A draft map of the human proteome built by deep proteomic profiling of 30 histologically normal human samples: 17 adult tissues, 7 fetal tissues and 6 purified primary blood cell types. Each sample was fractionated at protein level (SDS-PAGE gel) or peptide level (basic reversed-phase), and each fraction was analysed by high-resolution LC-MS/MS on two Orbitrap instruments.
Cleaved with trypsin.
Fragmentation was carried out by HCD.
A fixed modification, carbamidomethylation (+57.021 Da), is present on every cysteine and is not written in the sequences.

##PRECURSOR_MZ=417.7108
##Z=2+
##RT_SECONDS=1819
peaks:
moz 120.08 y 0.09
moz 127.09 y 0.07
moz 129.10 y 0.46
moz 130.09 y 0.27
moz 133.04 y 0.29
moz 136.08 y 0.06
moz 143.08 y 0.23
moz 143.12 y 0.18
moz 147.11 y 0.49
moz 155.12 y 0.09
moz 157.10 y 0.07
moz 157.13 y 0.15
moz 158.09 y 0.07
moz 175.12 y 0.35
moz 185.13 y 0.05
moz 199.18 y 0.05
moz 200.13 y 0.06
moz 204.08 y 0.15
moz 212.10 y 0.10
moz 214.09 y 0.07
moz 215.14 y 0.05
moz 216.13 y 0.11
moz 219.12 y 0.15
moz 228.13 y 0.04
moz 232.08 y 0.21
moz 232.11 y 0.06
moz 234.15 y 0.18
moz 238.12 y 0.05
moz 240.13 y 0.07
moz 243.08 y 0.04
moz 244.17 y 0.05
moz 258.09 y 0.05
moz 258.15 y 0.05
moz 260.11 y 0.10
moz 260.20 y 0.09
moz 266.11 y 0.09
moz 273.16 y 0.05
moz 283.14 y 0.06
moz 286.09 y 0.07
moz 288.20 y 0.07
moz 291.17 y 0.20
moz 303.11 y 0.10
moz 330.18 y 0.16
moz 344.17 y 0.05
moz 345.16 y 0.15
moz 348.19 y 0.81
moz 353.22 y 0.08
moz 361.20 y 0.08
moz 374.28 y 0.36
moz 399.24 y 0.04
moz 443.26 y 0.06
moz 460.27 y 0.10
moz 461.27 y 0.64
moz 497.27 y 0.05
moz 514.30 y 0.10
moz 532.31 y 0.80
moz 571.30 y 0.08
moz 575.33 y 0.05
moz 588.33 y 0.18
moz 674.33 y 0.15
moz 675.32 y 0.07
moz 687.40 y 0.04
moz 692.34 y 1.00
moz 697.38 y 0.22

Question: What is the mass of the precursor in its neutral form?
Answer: 833.407 Da; that is (m/z − 1.00728) times 2.

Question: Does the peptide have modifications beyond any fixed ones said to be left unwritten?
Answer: Yes, modified as follows: carbamylation on the N-terminus.

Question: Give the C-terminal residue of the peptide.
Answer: Lysine, symbol K.

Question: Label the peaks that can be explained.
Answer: y1-H2O = 129.10; y1-NH3 = 130.09; Imm-C(cam) = 133.04; b1 = 143.08; y1 = 147.11; int. AL-CO = 157.13; int. AL = 185.13; int. CA-CO = 204.08; y2-H2O = 216.13; int. LGG = 228.13; int. CA = 232.08; y2 = 234.15; y6-NH3 2+ = 258.15; y3-H2O = 273.16; y3 = 291.17; b2 = 303.11; y4-H2O = 330.18; int. CAL = 345.16; y4 = 348.19; y5-H2O = 443.26; y5 = 461.27; y6-H2O = 514.30; y6 = 532.31; y7-H2O = 674.33; y7-NH3 = 675.32; y7 = 692.34

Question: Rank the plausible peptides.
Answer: (+43.01)-VCALGGSK
Probability correct: 99%
Other contenders: none

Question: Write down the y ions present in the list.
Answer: y1, y2, y3, y4, y5, y6 and y7.

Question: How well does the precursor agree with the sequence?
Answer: Expected m/z 417.7105; deviation +0.6 ppm.